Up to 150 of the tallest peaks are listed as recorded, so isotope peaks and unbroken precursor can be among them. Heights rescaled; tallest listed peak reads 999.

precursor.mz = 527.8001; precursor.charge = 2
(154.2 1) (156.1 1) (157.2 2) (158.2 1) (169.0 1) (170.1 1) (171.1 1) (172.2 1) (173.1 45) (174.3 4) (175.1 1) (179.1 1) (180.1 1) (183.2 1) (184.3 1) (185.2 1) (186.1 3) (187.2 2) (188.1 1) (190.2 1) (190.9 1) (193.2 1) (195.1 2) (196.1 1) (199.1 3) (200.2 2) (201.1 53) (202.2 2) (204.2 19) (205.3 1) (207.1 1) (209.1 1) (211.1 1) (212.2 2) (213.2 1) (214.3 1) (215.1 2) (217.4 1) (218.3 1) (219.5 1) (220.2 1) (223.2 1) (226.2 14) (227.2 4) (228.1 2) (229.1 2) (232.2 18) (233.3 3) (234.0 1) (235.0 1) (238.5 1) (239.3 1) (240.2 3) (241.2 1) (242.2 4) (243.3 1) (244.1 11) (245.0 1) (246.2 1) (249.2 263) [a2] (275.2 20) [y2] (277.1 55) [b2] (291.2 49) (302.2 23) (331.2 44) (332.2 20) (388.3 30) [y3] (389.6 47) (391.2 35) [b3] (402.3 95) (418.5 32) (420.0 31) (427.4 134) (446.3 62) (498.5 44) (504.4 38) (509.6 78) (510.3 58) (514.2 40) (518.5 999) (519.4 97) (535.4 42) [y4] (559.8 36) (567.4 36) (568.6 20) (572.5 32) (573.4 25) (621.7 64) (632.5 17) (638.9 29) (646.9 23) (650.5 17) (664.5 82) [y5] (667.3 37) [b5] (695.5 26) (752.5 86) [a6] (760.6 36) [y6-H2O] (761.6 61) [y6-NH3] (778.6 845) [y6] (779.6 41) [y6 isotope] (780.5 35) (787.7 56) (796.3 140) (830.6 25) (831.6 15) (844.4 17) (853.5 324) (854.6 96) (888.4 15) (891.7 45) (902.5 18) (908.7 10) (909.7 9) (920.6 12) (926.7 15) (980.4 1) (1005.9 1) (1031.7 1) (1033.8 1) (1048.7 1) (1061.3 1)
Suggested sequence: YINEFLKK (0.99)
Precursor mass error: -0.2 ppm
Share of listed intensity explained: 33%
Taxon: Staphylococcus aureus

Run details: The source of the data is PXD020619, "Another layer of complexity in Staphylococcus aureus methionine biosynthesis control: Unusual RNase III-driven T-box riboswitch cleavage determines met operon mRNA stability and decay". The sample derives from Staphylococcus aureus subsp. aureus str. Newman. The sample: strain: Newman; material: cells; medium: chemically defined medium without methionine; treatment: methionine addition after methionine deprivation; dose: 10 mM methionine. The protease here was trypsin. Fragment tolerance: 0.5 m/z.